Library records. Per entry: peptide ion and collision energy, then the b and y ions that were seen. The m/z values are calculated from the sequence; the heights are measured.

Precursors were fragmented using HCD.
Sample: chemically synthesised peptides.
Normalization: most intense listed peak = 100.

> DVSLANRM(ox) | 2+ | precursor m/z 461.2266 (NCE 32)
• Masse 166.053 Int. 13 = y1
• Masse 215.103 Int. 49 = b2
• Masse 254.121 Int. 2 = y4 2+
• Masse 302.135 Int. 17 = b3
• Masse 310.663 Int. 2 = y5 2+
• Masse 322.154 Int. 4 = y2
• Masse 436.197 Int. 22 = y3
• Masse 507.234 Int. 100 = y4
• Masse 620.318 Int. 24 = y5
• Masse 707.350 Int. 100 = y6
• Masse 756.400 Int. 1 = b7

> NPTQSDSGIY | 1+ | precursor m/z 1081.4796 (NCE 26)
• Masse 182.081 Int. 2 = y1
• Masse 212.103 Int. 16 = b2
• Masse 313.151 Int. 9 = b3
• Masse 441.209 Int. 33 = b4
• Masse 528.241 Int. 20 = b5
• Masse 641.278 Int. 5 = y6
• Masse 643.268 Int. 34 = b6
• Masse 730.300 Int. 27 = b7
• Masse 769.336 Int. 34 = y7
• Masse 787.322 Int. 40 = b8
• Masse 870.384 Int. 7 = y8
• Masse 900.406 Int. 100 = b9
• Masse 967.437 Int. 38 = y9

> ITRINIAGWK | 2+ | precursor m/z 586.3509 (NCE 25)
• Masse 147.113 Int. 83 = y1
• Masse 215.139 Int. 5 = b2
• Masse 333.192 Int. 39 = y2
• Masse 371.240 Int. 10 = b3
• Masse 390.214 Int. 34 = y3
• Masse 420.259 Int. 4 = b8 2+
• Masse 461.251 Int. 24 = y4
• Masse 479.285 Int. 4 = y8 2+
• Masse 484.324 Int. 5 = b4
• Masse 513.298 Int. 13 = b9 2+
• Masse 529.809 Int. 10 = y9 2+
• Masse 574.335 Int. 4 = y5
• Masse 598.367 Int. 9 = b5
• Masse 688.378 Int. 6 = y6
• Masse 711.451 Int. 27 = b6
• Masse 782.488 Int. 56 = b7
• Masse 801.462 Int. 10 = y7
• Masse 839.510 Int. 100 = b8
• Masse 1025.589 Int. 93 = b9
• Masse 1058.611 Int. 4 = y9

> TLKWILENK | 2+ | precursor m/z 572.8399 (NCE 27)
• Masse 147.113 Int. 76 = y1
• Masse 215.139 Int. 58 = b2
• Masse 261.156 Int. 41 = y2
• Masse 343.234 Int. 10 = b3
• Masse 390.198 Int. 16 = y3
• Masse 465.774 Int. 100 = y7 2+
• Masse 503.282 Int. 26 = y4
• Masse 522.316 Int. 9 = y8 2+
• Masse 529.313 Int. 23 = b4
• Masse 616.366 Int. 44 = y5
• Masse 642.397 Int. 19 = b5
• Masse 802.446 Int. 95 = y6
• Masse 884.524 Int. 28 = b7
• Masse 930.541 Int. 66 = y7

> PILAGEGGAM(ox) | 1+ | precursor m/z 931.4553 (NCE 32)
• Masse 166.053 Int. 62 = y1
• Masse 211.144 Int. 100 = b2
• Masse 237.090 Int. 42 = y2
• Masse 294.112 Int. 27 = y3
• Masse 324.228 Int. 98 = b3
• Masse 351.133 Int. 66 = y4
• Masse 395.265 Int. 46 = b4
• Masse 452.287 Int. 21 = b5
• Masse 480.176 Int. 13 = y5
• Masse 537.197 Int. 58 = y6
• Masse 581.329 Int. 48 = b6
• Masse 608.234 Int. 49 = y7
• Masse 638.351 Int. 14 = b7
• Masse 695.372 Int. 21 = b8
• Masse 721.319 Int. 28 = y8
• Masse 766.409 Int. 26 = b9

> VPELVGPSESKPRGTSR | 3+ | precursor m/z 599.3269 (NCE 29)
• Masse 197.128 Int. 7 = b2
• Masse 326.171 Int. 8 = b3
• Masse 420.220 Int. 1 = y4
• Masse 439.255 Int. 16 = b4
• Masse 444.754 Int. 4 = y8 2+
• Masse 538.324 Int. 7 = b5
• Masse 595.345 Int. 3 = b6
• Masse 601.318 Int. 26 = y11 2+
• Masse 629.829 Int. 100 = y12 2+
• Masse 679.363 Int. 59 = y13 2+
• Masse 735.905 Int. 34 = y14 2+
• Masse 800.426 Int. 36 = y15 2+
• Masse 848.952 Int. 10 = y16 2+

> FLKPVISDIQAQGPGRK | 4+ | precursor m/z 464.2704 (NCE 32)
• Masse 147.113 Int. 19 = y1
• Masse 261.160 Int. 19 = b2
• Masse 357.206 Int. 14 = y7 2+
• Masse 386.207 Int. 10 = y11 3+
• Masse 389.255 Int. 5 = b3
• Masse 421.236 Int. 29 = y8 2+
• Masse 457.288 Int. 24 = y4
• Masse 477.778 Int. 43 = y9 2+
• Masse 486.307 Int. 5 = b4
• Masse 514.310 Int. 67 = y5
• Masse 535.291 Int. 29 = y10 2+
• Masse 578.807 Int. 100 = y11 2+
• Masse 585.376 Int. 71 = b5
• Masse 635.349 Int. 19 = y12 2+
• Masse 642.368 Int. 33 = y6
• Masse 698.460 Int. 10 = b6
• Masse 713.405 Int. 52 = y7
• Masse 733.410 Int. 14 = y14 2+
• Masse 841.464 Int. 24 = y8
• Masse 900.519 Int. 10 = b8

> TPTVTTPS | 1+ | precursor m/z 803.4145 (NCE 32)
• Masse 199.108 Int. 70 = b2
• Masse 203.103 Int. 100 = y2
• Masse 300.155 Int. 57 = b3
• Masse 304.150 Int. 31 = y3
• Masse 399.224 Int. 100 = b4
• Masse 500.271 Int. 50 = b5
• Masse 601.319 Int. 39 = b6

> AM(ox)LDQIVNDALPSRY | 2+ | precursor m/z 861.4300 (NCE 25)
• Masse 219.080 Int. 13 = b2
• Masse 332.164 Int. 5 = b3
• Masse 338.182 Int. 1 = y2
• Masse 425.214 Int. 2 = y3
• Masse 447.191 Int. 6 = b4
• Masse 522.267 Int. 100 = y4
• Masse 575.249 Int. 7 = b5
• Masse 635.351 Int. 10 = y5
• Masse 688.333 Int. 13 = b6
• Masse 706.388 Int. 6 = y6
• Masse 752.394 Int. 2 = y13 2+
• Masse 770.893 Int. 3 = b14 2+
• Masse 787.402 Int. 7 = b7
• Masse 821.415 Int. 5 = y7
• Masse 901.445 Int. 2 = b8
• Masse 935.458 Int. 17 = y8
• Masse 1016.472 Int. 3 = b9
• Masse 1034.526 Int. 22 = y9
• Masse 1087.509 Int. 7 = b10
• Masse 1147.611 Int. 8 = y10
• Masse 1200.593 Int. 15 = b11
• Masse 1275.669 Int. 5 = y11
• Masse 1390.696 Int. 5 = y12
• Masse 1503.780 Int. 5 = y13